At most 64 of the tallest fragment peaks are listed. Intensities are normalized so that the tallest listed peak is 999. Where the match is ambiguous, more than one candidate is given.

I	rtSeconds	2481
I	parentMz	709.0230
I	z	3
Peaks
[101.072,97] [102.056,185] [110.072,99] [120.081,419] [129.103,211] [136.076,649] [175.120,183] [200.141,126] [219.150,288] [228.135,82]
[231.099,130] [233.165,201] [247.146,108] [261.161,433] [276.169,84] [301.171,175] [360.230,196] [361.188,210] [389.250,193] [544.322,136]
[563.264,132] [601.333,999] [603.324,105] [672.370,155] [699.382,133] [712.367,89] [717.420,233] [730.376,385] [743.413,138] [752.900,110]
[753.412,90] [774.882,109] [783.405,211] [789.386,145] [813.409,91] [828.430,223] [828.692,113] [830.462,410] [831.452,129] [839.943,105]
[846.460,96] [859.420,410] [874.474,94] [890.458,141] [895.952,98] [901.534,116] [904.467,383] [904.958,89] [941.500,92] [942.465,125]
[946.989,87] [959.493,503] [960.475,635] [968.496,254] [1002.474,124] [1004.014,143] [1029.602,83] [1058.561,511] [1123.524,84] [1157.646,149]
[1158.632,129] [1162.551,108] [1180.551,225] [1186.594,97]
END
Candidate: VFNIESIAAGYTEEPDITR
How sure: 99%
Formula: C94H145N23O33; Theoretical neutral mass: 2124.0375 Da; Precursor mass error: +4.5 ppm; Share of listed intensity explained: 47%; Cleavages seen: 13 of 18; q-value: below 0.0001; Measured neutral mass: 2124.047 Da; Residues whose order the peaks leave open: V1-F2, I4-E5, S6-A8, P15-D16
Annotated peaks:
102.056  imm(E)
120.081  imm(F)
136.076  imm(Y)
175.120  y1
200.141  internal NI-CO
219.150  a2
228.135  internal NI
231.099  internal TE
247.146  b2
276.169  y2
301.171  y5++
361.188  b3
389.250  y3
601.333  y5
603.324  b5
712.367  y6-H2O
730.376  y6
859.420  y7
874.474  b8
942.465  y8-H2O
960.475  y8
1123.524  y9
1162.551  y10-H2O
1180.551  y10

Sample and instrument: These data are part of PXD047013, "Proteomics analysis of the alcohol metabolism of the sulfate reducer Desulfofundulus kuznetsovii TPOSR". This sample is of Desulfofundulus sp. TPOSR origin. The sample: strain: TPOSR (DSM 110707); genome: GCF_011393055.1; material: cells; treatment: lactate (20 mM) as electron donor; time: mid-exponential phase. The peptides come from proteins digested with trypsin. MS instrument: Orbitrap Exploris 480 | fragmentation: HCD.